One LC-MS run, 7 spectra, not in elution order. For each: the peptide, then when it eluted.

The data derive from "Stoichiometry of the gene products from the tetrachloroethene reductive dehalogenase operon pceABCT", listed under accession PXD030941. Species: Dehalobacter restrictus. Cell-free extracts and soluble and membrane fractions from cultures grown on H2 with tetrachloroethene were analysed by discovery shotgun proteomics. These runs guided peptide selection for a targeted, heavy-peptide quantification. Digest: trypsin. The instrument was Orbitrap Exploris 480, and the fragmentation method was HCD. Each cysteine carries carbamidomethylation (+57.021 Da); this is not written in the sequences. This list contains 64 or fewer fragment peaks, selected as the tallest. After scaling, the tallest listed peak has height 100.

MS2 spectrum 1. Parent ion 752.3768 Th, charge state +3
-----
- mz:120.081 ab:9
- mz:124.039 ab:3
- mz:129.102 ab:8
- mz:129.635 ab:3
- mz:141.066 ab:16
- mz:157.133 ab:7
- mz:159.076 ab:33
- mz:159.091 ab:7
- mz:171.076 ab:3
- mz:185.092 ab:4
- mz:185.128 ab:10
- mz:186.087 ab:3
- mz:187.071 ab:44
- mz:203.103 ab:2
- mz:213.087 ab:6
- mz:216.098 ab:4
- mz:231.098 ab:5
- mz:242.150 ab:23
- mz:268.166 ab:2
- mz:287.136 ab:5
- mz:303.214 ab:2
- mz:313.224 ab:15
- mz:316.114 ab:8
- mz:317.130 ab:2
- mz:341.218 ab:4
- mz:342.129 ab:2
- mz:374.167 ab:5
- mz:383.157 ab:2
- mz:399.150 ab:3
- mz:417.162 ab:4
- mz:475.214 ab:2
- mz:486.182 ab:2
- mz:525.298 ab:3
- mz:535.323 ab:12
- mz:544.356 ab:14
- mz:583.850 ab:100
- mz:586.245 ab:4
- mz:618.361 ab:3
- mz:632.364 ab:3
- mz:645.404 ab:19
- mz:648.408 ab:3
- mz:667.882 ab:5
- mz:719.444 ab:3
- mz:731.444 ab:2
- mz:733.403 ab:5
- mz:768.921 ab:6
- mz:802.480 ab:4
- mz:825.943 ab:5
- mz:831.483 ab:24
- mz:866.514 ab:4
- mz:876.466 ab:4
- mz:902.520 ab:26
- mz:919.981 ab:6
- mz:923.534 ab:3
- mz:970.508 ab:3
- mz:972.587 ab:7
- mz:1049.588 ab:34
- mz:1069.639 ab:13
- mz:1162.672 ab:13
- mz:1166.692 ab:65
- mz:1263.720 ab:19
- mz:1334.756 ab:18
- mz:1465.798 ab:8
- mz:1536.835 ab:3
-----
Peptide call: GEETSTNAMATLFAWTGALRK
Reliability: 99%
What each peak is: {"187.071": "b2", "1049.588": "y9", "159.076": "a2", "902.520": "y8", "831.483": "y7", "242.150": "int(GAL)", "645.404": "y6", "1263.720": "y11", "1334.756": "y12", "544.356": "y5", "1162.672": "y10", "185.128": "int(AL)", "120.081": "F immonium", "316.114": "b3", "129.102": "y1-H2O", "1465.798": "y13", "157.133": "int(AL-CO)", "159.091": "W immonium", "213.087": "int(ET-H2O)", "768.921": "y14²⁺", "919.981": "y17²⁺", "825.943": "y15²⁺", "374.167": "int(STNA)", "733.403": "y13²⁺", "667.882": "y12²⁺", "231.098": "int(ET)", "287.136": "int(TNA)", "876.466": "y16²⁺", "417.162": "b4", "216.098": "int(TN)", "399.150": "b4-H2O", "970.508": "y18²⁺", "186.087": "int(NA)", "632.364": "y11²⁺", "1536.835": "y14", "525.298": "y9²⁺", "203.103": "int(ET-CO)", "486.182": "b5-H2O", "303.214": "y2", "317.130": "int(NAM)"}
RT (min): 73.5

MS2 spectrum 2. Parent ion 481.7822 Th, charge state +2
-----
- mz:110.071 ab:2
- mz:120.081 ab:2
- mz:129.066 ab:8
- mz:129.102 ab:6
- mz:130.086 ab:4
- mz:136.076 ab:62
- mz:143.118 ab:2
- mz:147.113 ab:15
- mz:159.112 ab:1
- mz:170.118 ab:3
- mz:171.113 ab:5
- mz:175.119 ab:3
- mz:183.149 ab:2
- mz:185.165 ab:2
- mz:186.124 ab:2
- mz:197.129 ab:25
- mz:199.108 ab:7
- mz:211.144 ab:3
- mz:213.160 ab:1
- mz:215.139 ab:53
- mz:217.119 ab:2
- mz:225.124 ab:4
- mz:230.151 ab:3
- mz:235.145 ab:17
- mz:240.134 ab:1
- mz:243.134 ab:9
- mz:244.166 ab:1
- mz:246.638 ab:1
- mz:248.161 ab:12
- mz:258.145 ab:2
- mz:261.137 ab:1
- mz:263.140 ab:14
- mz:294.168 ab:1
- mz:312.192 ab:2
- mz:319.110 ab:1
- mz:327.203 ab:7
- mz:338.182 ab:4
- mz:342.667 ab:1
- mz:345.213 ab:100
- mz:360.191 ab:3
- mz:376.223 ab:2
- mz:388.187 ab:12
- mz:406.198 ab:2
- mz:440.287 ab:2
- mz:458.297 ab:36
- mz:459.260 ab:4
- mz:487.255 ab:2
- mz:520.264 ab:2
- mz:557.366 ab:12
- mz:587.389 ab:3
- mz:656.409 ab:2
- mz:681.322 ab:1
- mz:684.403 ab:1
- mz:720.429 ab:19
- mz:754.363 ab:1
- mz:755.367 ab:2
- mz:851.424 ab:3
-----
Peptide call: EIYVIPTK
Reliability: 99%
What each peak is: {"345.213": "y3", "136.076": "Y immonium", "215.139": "a2", "458.297": "y4", "720.429": "y6", "235.145": "int(YV-CO)", "147.113": "y1", "263.140": "int(YV)", "557.366": "y5", "248.161": "y2", "388.187": "b3-H2O", "243.134": "b2", "327.203": "y3-H2O", "199.108": "int(PT)", "129.102": "y1-H2O", "171.113": "int(PT-CO)", "130.086": "y1-NH3", "225.124": "b2-H2O", "211.144": "int(IP)", "230.151": "y2-H2O", "440.287": "y4-H2O", "376.223": "int(IYV)", "487.255": "b4-H2O", "185.165": "int(VI-CO)", "183.149": "int(IP-CO)", "312.192": "int(IPT)", "406.198": "b3", "213.160": "int(VI)"}
RT (min): 54.7

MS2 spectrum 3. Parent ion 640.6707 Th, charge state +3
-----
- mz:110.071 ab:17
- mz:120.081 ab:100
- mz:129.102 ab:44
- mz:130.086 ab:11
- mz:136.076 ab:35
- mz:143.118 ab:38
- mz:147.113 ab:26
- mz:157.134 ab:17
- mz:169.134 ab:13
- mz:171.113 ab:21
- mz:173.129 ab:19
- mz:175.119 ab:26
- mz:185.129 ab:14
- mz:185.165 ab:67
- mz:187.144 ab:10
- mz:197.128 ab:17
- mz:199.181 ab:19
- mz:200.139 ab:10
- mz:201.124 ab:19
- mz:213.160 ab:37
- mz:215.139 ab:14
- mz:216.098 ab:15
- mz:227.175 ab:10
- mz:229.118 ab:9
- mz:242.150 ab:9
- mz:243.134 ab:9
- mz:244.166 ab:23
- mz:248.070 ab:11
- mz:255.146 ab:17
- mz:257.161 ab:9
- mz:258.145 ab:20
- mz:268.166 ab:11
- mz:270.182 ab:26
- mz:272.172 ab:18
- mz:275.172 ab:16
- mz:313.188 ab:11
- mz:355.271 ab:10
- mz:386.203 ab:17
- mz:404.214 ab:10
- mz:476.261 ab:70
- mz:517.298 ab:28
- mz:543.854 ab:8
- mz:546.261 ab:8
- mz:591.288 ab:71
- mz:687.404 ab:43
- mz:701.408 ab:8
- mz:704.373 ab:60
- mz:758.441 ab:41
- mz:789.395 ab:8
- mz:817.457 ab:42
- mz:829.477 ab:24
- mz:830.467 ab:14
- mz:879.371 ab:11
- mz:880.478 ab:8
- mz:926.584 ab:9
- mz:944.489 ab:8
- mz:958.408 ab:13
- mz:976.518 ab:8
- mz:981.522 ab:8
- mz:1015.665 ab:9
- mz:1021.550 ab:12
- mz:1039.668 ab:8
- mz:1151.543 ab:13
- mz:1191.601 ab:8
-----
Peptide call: VLGISCVTNM(+15.99)AAGILEQK
Reliability: 99%
What each peak is: {"185.165": "a2", "129.102": "y1-H2O", "687.404": "y6", "758.441": "y7", "213.160": "b2", "517.298": "y4", "147.113": "y1", "270.182": "b3", "829.477": "y8", "258.145": "y2-NH3", "386.203": "y3-H2O", "275.172": "y2", "130.086": "y1-NH3", "404.214": "y3", "257.161": "y2-H2O", "242.150": "int(AGI)", "1191.601": "y11", "976.518": "y9", "944.489": "b9"}
Further peaks fit a co-eluting peptide: LAQADCQNGFLLDGFPR (3+), giving y1 175.119, b2 185.129, y2 272.172, b3 313.188, y4 476.261, y5 591.288, y6 704.373, y7 817.457, b9 958.408, y9 1021.550
RT (min): 67.5

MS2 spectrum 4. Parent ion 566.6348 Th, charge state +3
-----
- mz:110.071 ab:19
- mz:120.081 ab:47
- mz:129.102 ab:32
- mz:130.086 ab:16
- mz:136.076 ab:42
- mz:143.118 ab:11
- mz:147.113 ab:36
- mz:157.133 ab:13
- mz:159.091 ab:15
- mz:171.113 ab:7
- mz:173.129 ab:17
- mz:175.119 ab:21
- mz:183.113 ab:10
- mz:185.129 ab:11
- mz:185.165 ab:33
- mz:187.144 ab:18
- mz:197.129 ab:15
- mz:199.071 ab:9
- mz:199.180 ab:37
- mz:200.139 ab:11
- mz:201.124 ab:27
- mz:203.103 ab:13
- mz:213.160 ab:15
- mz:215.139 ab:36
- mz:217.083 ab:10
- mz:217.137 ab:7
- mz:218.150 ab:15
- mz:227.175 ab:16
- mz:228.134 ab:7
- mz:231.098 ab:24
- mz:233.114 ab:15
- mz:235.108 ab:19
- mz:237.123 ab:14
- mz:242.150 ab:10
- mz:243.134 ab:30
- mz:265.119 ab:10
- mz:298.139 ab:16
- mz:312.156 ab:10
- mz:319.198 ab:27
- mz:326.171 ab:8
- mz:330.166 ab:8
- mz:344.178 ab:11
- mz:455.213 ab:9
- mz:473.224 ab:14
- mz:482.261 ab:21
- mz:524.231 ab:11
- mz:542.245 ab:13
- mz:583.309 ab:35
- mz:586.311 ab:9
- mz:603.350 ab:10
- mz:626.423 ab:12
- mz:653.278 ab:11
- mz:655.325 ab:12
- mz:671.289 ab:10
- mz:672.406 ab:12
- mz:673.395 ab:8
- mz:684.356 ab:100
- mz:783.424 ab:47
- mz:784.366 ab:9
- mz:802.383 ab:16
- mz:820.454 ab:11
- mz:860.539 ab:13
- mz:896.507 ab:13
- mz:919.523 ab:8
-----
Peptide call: IETELSELVTTYTAK
Reliability: 99%
What each peak is: {"684.356": "y6", "783.424": "y7", "136.076": "Y immonium", "147.113": "y1", "215.139": "a2", "583.309": "y5", "185.165": "int(LV-CO)", "129.102": "y1-H2O", "243.134": "b2", "201.124": "y2-NH3", "319.198": "y3", "231.098": "int(ET)", "482.261": "y4", "802.383": "b7", "130.086": "y1-NH3", "218.150": "y2", "213.160": "int(LV)", "473.224": "b4", "237.123": "int(TY-CO)", "203.103": "int(TT)", "896.507": "y8", "655.325": "b6-H2O", "200.139": "y2-H2O", "344.178": "b3", "265.119": "int(TY)", "312.156": "int(ELS-H2O)", "217.083": "int(SE)", "455.213": "b4-H2O", "586.311": "b5", "199.071": "int(SE-H2O)", "784.366": "b7-H2O", "326.171": "b3-H2O", "330.166": "int(ELS)"}
RT (min): 68.3

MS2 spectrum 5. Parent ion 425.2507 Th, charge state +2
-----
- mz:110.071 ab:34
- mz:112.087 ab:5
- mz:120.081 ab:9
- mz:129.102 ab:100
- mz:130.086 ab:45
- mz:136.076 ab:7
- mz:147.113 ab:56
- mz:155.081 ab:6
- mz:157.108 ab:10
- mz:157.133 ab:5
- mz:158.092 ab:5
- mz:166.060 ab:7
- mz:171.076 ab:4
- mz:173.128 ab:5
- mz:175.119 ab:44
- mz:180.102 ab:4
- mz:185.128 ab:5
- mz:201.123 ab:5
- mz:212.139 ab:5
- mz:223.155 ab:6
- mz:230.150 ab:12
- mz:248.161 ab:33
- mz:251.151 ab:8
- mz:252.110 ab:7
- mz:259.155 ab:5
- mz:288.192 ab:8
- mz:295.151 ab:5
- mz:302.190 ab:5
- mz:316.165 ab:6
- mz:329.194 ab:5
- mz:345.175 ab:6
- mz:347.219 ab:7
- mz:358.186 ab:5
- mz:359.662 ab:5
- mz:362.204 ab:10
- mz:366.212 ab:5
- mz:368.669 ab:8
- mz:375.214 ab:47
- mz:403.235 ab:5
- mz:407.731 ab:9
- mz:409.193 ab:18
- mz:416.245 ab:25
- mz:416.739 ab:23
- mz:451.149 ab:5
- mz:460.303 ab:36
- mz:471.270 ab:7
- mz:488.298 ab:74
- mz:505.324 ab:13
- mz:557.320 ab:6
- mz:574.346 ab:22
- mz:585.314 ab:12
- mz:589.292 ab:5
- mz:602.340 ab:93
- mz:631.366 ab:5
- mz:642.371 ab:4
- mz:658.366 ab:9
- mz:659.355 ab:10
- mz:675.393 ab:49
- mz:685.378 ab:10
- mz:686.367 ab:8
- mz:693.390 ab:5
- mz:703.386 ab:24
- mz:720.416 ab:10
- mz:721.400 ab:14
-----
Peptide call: RFAINTK
Reliability: 99%
What each peak is: {"129.102": "y1-H2O", "602.340": "b5", "488.298": "b4", "147.113": "y1", "675.393": "a6", "375.214": "b3", "130.086": "y1-NH3", "460.303": "a4", "248.161": "y2", "416.245": "precursor-H2O²⁺", "703.386": "b6", "416.739": "precursor-NH3²⁺", "574.346": "a5", "230.150": "y2-H2O", "585.314": "b5-NH3", "362.204": "y3", "685.378": "b6-H2O", "120.081": "F immonium", "686.367": "b6-NH3", "471.270": "b4-NH3", "347.219": "a3", "345.175": "y3-NH3", "157.133": "int(AI-CO)", "112.087": "R-NH3 immonium", "693.390": "y6", "358.186": "b3-NH3", "185.128": "int(AI)"}
RT (min): 38.8

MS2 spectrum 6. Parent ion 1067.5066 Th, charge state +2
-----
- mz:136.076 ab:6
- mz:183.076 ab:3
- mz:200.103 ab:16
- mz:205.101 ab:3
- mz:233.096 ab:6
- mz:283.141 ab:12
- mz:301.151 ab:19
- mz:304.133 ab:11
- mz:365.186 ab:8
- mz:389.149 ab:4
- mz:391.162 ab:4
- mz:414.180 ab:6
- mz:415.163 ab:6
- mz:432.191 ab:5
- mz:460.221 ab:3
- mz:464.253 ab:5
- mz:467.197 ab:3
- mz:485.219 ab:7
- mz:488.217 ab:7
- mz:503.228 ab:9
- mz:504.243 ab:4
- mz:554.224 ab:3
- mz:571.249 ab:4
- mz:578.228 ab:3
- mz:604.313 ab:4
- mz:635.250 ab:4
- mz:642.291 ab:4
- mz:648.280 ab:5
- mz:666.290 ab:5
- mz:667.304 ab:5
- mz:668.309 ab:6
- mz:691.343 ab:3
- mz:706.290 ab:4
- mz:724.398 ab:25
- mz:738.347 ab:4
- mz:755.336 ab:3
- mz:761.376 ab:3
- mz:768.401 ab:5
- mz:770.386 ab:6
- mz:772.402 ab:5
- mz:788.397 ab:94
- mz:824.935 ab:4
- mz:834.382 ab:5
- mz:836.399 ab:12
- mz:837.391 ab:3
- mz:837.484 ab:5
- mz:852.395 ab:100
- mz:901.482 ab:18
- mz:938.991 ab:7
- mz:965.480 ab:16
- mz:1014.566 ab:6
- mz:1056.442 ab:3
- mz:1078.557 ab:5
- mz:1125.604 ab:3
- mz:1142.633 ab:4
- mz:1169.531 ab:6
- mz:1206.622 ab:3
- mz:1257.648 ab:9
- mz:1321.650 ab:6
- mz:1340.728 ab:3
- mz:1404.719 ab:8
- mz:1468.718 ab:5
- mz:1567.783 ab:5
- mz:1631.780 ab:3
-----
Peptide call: AQTMAYFDQLIPSGM(+15.99)VM(+15.99)AK
Reliability: 99%
What each peak is: {"852.395": "y8", "788.397": "y8-CH4SO", "301.151": "b3", "901.482": "y9-CH4SO", "965.480": "y9", "200.103": "b2", "283.141": "b3-H2O", "304.133": "int(TMA)", "503.228": "b5", "1257.648": "y12-CH4SO", "365.186": "y3", "1404.719": "y13-CH4SO", "488.217": "int(PSGM(+15.99)V)", "485.219": "b5-H2O", "414.180": "b4-H2O", "1169.531": "b10", "668.309": "y6", "415.163": "b4-NH3", "1321.650": "y12", "1014.566": "y10-CH4SO", "233.096": "int(TM)", "136.076": "Y immonium", "834.382": "y8-H2O", "1468.718": "y13", "648.280": "b6-H2O", "1567.783": "y14-CH4SO", "666.290": "b6", "1078.557": "y10", "432.191": "b4", "464.253": "y4", "604.313": "y6-CH4SO", "389.149": "int(PSGM(+15.99))", "635.250": "int(PSGM(+15.99)VM(+15.99))", "504.243": "int(FDQL)", "391.162": "int(FDQ)", "467.197": "int(TMAY)", "183.076": "b2-NH3", "755.336": "y7", "1206.622": "y11", "1056.442": "b9", "205.101": "int(TM-CO)", "554.224": "int(YFDQ)", "1631.780": "y14", "691.343": "y7-CH4SO"}
RT (min): 68.4

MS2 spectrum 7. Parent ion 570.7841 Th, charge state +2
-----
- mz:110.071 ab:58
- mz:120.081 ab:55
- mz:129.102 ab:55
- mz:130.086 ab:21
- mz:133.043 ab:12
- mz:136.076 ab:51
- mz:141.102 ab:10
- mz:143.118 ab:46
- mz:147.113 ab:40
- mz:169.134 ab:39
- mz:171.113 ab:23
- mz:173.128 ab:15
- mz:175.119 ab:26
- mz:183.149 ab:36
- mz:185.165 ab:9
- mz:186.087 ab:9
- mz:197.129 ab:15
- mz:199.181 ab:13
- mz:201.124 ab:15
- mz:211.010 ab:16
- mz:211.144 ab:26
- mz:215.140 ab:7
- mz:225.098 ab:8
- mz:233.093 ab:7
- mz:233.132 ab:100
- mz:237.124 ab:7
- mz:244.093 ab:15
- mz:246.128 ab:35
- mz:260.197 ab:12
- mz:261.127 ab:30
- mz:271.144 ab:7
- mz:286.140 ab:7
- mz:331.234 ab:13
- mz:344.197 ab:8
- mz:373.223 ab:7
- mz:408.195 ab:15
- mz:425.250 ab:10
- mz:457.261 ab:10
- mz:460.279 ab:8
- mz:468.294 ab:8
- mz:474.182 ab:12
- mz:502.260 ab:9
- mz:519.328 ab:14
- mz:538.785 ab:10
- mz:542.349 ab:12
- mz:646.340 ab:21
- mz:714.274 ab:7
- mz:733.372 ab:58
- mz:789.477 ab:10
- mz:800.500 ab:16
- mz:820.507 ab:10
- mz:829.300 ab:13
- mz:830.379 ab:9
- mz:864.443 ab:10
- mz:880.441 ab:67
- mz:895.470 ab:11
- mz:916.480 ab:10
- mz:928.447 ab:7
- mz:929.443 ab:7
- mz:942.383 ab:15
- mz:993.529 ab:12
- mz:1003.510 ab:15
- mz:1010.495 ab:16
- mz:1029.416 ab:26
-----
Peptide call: M(+15.99)LFSGEEALK
Reliability: 99%
What each peak is: {"233.132": "a2", "880.441": "y8", "733.372": "y7", "120.081": "F immonium", "129.102": "y1-H2O", "147.113": "y1", "261.127": "b2", "130.086": "y1-NH3", "646.340": "y6", "197.129": "b2-CH4SO", "408.195": "b3", "331.234": "y3", "260.197": "y2", "993.529": "y9", "538.785": "precursor-CH4SO²⁺", "460.279": "y4", "344.197": "b3-CH4SO"}
RT (min): 54.0